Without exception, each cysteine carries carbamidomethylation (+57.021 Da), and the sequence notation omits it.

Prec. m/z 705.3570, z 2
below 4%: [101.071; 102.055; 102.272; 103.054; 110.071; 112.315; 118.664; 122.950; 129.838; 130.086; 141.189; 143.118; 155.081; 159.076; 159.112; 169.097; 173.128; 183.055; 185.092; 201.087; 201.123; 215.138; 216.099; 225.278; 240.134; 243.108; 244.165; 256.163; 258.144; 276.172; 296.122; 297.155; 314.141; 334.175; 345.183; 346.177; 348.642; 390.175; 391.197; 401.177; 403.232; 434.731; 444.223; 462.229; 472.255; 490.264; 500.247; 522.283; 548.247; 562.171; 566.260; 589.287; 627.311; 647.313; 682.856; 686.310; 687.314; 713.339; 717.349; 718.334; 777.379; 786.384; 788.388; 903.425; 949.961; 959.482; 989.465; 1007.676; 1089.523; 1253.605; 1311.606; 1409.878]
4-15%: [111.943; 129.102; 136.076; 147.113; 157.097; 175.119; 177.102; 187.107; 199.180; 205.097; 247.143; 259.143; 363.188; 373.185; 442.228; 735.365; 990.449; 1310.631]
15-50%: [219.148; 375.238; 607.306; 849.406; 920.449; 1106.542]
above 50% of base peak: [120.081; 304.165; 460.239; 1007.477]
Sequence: VGFVSANQFPSEK
Probability: 0.99
Chemical formula: C64H96N16O20; Theoretical neutral mass: 1408.6987 Da; Mass error: +0.5 ppm; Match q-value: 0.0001
Fragment annotation: 101.071 [Q immonium]; 102.055 [E immonium]; 120.081 [F immonium]; 129.102 [a2]; 130.086 [y1-17]; 147.113 [y1]; 157.097 [b2]; 159.076 [internal SA]; 159.112 [internal VS-28]; 169.097 [internal VS-18]; 177.102 [internal GF-28]; 185.092 [internal PS]; 187.107 [internal VS]; 205.097 [internal GF]; 219.148 [internal FV-28]; 243.108 [internal NQ]; 247.143 [internal FV]; 258.144 [y2-18]; 276.172 [a3]; 304.165 [b3]; 334.175 [internal FVS]; 363.188 [y3]; 373.185 [internal QFP]; 375.238 [a4]; 390.175 [internal NQF]; 391.197 [internal GFVS]; 401.177 [internal SANQ]; 403.232 [b4]; 442.228 [y4-18]; 460.239 [y4]; 472.255 [b5-18]; 490.264 [b5]; 607.306 [y5]; 627.311 [y11^2+]; 647.313 [y12-17^2+]; 717.349 [y6-18]; 718.334 [y6-17]; 735.365 [y6]; 849.406 [y7]; 903.425 [y8-17]; 920.449 [y8]; 989.465 [y9-18]; 990.449 [y9-17]; 1007.477 [y9]; 1089.523 [y10-17]; 1106.542 [y10]; 1253.605 [y11]; 1310.631 [y12]

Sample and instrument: Species of origin: Marchantia polymorpha. Conditions of this sample: run type: fraction series; material: thallus with rhizoids; pooled conditions: Tak-1, Tak-2, Mpfer-1, Mpmri-1; extract: strong cation exchange fractionation; fraction: SCX fraction 7. The protease here was trypsin. How were the spectra acquired? On Q Exactive Plus, using HCD.